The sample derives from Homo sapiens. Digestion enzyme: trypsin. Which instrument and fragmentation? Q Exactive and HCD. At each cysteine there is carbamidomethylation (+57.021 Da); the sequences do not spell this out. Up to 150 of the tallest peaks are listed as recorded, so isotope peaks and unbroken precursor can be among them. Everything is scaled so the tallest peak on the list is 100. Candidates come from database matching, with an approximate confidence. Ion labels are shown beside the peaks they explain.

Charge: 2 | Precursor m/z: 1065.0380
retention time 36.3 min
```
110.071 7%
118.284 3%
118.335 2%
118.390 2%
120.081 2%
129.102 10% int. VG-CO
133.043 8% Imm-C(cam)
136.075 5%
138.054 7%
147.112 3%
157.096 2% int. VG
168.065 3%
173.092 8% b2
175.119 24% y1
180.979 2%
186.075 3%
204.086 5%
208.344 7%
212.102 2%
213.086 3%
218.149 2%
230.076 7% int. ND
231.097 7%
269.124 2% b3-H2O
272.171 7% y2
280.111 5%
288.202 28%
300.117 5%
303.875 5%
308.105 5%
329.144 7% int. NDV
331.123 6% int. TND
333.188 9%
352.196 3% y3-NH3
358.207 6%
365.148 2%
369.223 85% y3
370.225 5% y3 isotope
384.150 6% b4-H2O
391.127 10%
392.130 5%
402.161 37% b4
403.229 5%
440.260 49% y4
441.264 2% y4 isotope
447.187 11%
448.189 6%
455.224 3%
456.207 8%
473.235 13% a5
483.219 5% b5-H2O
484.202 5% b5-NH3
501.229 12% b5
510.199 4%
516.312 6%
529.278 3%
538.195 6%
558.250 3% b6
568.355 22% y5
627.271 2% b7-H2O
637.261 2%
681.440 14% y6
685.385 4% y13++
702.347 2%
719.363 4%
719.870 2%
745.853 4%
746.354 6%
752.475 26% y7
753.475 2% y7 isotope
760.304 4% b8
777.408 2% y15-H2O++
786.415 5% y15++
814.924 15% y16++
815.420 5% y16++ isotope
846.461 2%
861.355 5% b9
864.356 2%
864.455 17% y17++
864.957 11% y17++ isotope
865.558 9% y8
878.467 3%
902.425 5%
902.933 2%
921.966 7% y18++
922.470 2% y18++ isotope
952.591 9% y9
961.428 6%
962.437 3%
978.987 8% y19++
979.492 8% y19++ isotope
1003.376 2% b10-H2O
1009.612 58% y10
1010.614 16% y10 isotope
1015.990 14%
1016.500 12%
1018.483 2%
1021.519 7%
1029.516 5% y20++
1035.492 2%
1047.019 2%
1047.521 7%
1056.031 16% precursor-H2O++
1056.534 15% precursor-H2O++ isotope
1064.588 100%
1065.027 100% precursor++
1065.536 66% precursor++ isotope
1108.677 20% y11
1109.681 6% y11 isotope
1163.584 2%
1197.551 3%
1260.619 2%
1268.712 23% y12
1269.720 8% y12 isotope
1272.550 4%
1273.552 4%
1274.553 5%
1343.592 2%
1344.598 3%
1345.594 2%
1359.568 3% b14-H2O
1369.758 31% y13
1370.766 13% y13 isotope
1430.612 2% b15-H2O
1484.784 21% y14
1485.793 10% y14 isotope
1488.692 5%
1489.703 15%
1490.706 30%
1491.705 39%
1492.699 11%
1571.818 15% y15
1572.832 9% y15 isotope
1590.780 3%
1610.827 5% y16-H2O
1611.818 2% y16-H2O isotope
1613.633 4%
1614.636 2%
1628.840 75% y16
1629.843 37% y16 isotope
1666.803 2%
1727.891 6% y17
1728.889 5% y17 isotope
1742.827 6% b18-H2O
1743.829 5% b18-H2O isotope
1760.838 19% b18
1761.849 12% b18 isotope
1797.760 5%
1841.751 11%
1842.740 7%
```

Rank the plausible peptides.
ATNDVGSDTCVGSIALKAPPR [0.99]